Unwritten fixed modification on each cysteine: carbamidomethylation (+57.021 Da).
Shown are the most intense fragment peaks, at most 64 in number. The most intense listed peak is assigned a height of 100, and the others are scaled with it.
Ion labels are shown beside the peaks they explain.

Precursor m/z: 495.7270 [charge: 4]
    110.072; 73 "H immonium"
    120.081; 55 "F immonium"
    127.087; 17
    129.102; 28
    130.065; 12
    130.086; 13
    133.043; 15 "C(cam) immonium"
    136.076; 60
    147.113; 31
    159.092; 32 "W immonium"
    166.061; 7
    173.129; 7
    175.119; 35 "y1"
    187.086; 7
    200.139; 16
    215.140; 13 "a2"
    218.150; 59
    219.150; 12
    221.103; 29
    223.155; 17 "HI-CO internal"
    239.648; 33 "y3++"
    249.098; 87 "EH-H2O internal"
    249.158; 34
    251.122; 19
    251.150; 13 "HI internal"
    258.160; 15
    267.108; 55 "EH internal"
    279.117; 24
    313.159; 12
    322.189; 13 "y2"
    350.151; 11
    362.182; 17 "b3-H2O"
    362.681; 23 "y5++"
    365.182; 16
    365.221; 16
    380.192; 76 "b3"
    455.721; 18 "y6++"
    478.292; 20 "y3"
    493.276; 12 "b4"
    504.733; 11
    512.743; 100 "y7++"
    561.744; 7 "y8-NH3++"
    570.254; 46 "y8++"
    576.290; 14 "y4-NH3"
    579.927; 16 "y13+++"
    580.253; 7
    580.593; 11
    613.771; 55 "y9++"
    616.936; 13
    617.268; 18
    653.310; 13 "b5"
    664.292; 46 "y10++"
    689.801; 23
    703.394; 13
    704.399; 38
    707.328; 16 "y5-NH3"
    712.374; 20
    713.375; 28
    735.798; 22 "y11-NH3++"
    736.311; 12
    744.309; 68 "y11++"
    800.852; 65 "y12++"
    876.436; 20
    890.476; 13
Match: IEHICTSDNWMDRFR - secure
Chemical formula: C84H126N26O26S2
Calculated mass: 1978.8778 Da
Protein match: Epididymal secretory protein E3-beta (EDDM3B, P56851)
Taxon: Homo sapiens
Residues whose order the peaks leave open: I1-E2, M11-D12

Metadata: The sample derives from Homo sapiens. The sample: material: ejaculated spermatozoa. The proteins had been digested by trypsin. Method used for fragmentation: HCD.